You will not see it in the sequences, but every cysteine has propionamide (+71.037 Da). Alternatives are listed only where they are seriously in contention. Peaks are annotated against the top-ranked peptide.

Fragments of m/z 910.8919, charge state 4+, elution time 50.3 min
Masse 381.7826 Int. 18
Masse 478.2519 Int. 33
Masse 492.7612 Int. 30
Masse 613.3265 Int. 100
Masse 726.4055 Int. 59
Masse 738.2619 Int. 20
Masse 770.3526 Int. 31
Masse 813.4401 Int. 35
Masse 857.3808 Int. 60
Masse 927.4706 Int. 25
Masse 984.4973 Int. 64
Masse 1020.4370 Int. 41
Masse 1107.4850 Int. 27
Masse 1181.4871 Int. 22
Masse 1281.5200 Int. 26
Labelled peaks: 478.2519 y4 | 770.3526 y6 | 857.3808 y7 | 1020.4370 y8 | 1107.4850 y9 | 1281.5200 y10 | 613.3265 b5 | 726.4055 b6 | 813.4401 b7 | 927.4706 b8 | 984.4973 b9 | 492.7612 b9++ | 1181.4871 y21-NH3++
Proposed peptides: {"RLLDDISNGYDDTEDGGHTLGDCSYSYETTEK": "90%"}
Error: -1.3 ppm
Cleavages seen: 11 of 31
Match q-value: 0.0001
From protein: Microtubule-associated protein 1B (Map1b, P14873)
Protein positions: 1978-2009
Organism: Mus musculus
Observed mass: 3639.538 Da
Residues the ladder does not order: R1-D5, Y10-D22, Y27-E28, T29-K32

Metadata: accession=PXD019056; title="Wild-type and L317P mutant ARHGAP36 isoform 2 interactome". The sample analysed here came from Mus musculus. Conditions of this sample: strain: NIH-3T3; material: fibroblast cells; treatment: retroviral transduction of ARHGAP36-LAP; time: 24 hours after transduction; medium: DMEM with 10% calf serum; extract: LAP tandem affinity purification (anti-GFP and S-protein beads), on-bead digest. The proteins underwent trypsin digestion.